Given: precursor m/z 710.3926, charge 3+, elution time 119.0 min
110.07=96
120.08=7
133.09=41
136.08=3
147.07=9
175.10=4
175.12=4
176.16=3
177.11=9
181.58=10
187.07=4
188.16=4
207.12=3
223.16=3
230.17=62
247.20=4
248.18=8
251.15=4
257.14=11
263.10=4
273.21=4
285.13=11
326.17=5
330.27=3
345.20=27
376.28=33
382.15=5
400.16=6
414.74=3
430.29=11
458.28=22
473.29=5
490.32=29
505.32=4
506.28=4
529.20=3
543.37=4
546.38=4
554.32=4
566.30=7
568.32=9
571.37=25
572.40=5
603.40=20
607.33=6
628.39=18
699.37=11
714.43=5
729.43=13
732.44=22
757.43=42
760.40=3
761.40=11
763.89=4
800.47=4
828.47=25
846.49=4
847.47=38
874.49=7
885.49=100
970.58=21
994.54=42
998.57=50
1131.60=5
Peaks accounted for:
110.07	imm H
120.08	imm F
187.07	GE internal
223.16	LH-CO internal
230.17	intact tag
251.15	LH internal
257.14	HF-CO internal
263.10	FD internal
285.13	HF internal
345.20	b1
376.28	y1
400.16	HFD internal
430.29	a2
458.28	b2
473.29	y2-NH3
490.32	y2
529.20	HFDE internal
543.37	a3
566.30	y7(2+)
568.32	b9(2+)
571.37	b3
603.40	y3
628.39	b4
699.37	b11(2+)
714.43	y4-H2O
729.43	a5
732.44	y4
757.43	b5
763.89	b12(2+)
800.47	a6
828.47	b6
847.47	y5
885.49	b7
970.58	a8
994.54	y6
998.57	b8
1131.60	y7
Rank 1: (tmt)-DILGEAGLHFDELNK(tmt) [secure, 99%]
Modified residues: a TMT 6/10/11-plex tag on the N-terminus and a TMT 6/10/11-plex tag on K15 | Theoretical neutral mass: 2128.1570 Da | Precursor error: -0.5 ppm | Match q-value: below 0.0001 | From protein: Intraflagellar transport protein 20 homolog (Ift20, Q61025) | Species: Mus musculus

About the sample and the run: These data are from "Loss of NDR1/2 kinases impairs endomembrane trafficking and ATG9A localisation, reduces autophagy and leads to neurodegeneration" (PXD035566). Origin (species): Mus musculus. Experimental condition: strain: C57BL/6J background; material: hippocampus; time: postnatal day 20; extract: total proteome (phospho-enrichment flow-through), high-pH reversed-phase fraction; tmt mix: 5 control and 5 Ndr1/2 double knockout hippocampi; fraction: high-pH fraction 4. Protein digestion was performed with trypsin. Acquisition details: instrument Orbitrap Eclipse, fragmentation HCD.